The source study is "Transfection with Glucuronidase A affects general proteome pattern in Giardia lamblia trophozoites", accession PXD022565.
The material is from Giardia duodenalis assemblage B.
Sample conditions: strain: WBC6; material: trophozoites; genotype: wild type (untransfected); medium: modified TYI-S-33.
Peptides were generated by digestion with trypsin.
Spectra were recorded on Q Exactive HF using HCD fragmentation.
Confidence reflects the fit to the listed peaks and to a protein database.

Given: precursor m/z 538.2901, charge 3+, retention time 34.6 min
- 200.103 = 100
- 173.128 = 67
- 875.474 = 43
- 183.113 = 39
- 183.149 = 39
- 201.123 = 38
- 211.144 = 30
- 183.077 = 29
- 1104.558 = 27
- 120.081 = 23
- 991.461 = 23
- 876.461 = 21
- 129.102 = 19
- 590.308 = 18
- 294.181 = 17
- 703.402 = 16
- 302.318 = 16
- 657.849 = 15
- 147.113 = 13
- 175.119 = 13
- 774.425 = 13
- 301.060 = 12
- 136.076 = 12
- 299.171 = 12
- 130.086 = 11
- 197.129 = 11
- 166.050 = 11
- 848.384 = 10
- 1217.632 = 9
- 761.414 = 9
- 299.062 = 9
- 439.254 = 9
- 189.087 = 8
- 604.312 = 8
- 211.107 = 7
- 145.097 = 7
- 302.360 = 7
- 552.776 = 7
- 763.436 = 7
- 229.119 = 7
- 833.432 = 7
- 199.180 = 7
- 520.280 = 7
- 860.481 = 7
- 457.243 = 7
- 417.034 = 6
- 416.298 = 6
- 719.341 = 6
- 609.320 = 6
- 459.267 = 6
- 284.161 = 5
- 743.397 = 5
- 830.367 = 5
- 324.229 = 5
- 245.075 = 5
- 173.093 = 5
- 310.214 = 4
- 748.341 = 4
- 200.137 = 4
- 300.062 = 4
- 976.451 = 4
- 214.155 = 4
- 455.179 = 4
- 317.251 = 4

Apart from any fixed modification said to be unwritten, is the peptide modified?
Modifications to report: none.

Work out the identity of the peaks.
y1 147.113, y3 416.298, y6 761.414, y8 991.461, y9 1104.558, y9++ 552.776, y10 1217.632, y10++ 609.320, y11++ 657.849, b2 200.103, b3 299.171, y1-H2O 129.102, y1-NH3 130.086, y3-NH3++ 200.137, y6-H2O 743.397, b2-NH3 183.077, internal VPL 310.214, internal PLL 324.229, internal PLLD 439.254

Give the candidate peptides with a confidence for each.
#1 AQVPLLDDSEELRK: very strong
Probably co-isolated: TVTALMNAVR (2+), giving y1 175.119, b2 201.123, y4 459.267, y5 590.308, y7 774.425, y8 875.474